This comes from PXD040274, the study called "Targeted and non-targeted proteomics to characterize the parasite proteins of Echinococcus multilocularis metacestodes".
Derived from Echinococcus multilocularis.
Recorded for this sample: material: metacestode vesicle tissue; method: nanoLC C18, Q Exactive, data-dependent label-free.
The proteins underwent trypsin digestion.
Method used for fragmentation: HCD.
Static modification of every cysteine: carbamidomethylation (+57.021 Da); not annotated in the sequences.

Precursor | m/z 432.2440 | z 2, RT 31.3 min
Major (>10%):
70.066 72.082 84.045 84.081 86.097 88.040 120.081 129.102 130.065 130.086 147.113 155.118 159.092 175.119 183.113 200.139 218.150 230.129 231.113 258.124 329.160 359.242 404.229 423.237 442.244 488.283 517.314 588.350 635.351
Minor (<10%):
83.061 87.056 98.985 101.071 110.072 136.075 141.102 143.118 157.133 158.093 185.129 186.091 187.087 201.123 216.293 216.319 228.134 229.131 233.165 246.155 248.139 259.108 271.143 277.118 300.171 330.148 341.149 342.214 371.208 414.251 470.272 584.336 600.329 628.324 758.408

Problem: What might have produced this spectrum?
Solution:
* QFALWAK: very high

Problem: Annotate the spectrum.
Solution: y1 at 147.113; y2 at 218.150; y3 at 404.229; y4 at 517.314; y5 at 588.350; y1-H2O at 129.102; y1-NH3 at 130.086; y2-H2O at 200.139; y2-NH3 at 201.123; b2-H2O at 258.124; b2-NH3 at 259.108; b3-H2O at 329.160; b3-NH3 at 330.148; b4-H2O at 442.244; b5-H2O at 628.324; a1 at 101.071; a2 at 248.139; precursor-H2O++ at 423.237; AL-CO internal at 157.133; AL internal at 185.129; LW internal at 300.171; ALW internal at 371.208; imm Q-NH3 at 84.045; imm K-NH3 at 84.081; imm L/I at 86.097; imm F at 120.081; imm W at 159.092